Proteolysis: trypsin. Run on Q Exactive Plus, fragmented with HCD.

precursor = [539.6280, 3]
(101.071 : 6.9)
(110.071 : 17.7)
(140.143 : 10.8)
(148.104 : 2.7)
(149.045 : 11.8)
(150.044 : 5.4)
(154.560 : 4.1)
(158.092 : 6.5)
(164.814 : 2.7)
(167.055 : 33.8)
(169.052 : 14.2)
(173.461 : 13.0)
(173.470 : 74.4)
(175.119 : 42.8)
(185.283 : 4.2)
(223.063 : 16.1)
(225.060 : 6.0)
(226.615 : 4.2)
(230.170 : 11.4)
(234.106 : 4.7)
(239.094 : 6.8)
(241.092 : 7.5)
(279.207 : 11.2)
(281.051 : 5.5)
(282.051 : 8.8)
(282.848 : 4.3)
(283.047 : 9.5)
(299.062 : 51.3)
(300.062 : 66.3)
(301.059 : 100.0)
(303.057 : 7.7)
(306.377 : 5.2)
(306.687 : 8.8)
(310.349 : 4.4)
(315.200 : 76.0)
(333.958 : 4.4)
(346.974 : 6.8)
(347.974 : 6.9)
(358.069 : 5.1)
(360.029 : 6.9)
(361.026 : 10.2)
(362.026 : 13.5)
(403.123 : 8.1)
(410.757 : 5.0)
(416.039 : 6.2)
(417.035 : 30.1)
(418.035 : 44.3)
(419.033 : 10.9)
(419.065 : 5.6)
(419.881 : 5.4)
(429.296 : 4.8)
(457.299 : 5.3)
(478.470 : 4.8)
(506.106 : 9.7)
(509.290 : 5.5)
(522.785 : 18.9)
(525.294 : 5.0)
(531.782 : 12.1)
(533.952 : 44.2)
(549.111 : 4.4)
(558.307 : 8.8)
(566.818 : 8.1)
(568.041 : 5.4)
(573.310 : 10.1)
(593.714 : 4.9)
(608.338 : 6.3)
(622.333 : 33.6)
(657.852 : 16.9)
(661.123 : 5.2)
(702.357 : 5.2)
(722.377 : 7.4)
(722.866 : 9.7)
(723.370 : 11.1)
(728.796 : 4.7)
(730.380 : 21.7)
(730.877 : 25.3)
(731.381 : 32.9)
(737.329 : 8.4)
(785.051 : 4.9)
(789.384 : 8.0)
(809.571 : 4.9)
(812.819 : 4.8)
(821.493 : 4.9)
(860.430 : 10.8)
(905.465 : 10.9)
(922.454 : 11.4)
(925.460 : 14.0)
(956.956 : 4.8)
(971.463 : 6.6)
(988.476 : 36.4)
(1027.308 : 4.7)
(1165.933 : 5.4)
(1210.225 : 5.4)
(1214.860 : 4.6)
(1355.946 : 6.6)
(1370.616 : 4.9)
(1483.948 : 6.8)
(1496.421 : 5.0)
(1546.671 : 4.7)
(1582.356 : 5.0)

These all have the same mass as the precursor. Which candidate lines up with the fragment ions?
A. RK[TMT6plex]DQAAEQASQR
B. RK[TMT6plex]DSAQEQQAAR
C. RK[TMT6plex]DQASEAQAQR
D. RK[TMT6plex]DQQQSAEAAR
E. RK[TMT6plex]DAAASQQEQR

Candidate C, RK[TMT6plex]DQASEAQAQR. The b and y ions that match come to 7 for A, 7 for B, 10 for C, 5 for D and 5 for E.

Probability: 99%
Marked peaks:
315.200	b(3)^2+
533.952	p-NH3^3+
175.119	y(1)
988.476	y(9)
622.333	b(9)^2+
522.785	b(7)^2+
657.852	b(10)^2+
230.170	cleaved tag
573.310	y(5)
558.307	b(8)^2+
306.687	b(3)-NH3^2+
789.384	y(7)
722.377	y(11)-NH3^2+
101.071	imm(Q)
158.092	y(1)-NH3
702.357	y(6)